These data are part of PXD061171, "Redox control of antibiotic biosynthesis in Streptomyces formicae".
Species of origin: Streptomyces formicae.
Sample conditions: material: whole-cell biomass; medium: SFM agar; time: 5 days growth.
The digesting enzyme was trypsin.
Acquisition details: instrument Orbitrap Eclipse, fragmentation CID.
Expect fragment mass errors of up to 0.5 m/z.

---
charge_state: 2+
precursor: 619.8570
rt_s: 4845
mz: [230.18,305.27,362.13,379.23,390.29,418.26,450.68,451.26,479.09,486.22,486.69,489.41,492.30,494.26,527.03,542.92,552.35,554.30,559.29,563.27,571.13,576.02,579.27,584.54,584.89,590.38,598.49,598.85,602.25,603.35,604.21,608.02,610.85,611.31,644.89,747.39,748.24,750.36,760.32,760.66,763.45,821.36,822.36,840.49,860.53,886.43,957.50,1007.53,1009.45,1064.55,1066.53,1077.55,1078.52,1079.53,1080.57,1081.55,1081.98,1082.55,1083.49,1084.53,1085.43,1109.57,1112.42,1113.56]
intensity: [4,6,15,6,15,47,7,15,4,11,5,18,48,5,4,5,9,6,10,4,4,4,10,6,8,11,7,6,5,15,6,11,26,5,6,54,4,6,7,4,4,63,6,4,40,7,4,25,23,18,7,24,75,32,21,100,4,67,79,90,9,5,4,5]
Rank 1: [+304.2071]-IAEEIFGR
Confidence in the match: 99%
PTMs: a TMTpro tag on the N-terminus
Chemical formula: C50[13C]7H92N12[15N]2O16
Precursor error: +0.3 ppm
Explained intensity: 36%
Cleavages seen: 6 of 7
From protein: Sugar-binding protein (KY5_2806, A0A291Q8S0)
Observed mass: 1237.699 Da
Order not fixed by the main ion series: none
Identified fragments:
821.36: y_7+
747.39: b_4+
492.30: y_4+
418.26: b_1+
860.53: b_5+
610.85: p-H2O++
1007.53: b_6+
489.41: b_2+
1064.55: b_7+
390.29: a_1+
603.35: y_5-H2O+
362.13: y_3-NH3+
590.38: a_3+
822.36: y_7+ iso1
379.23: y_3+
750.36: y_6+
748.24: b_4+ iso1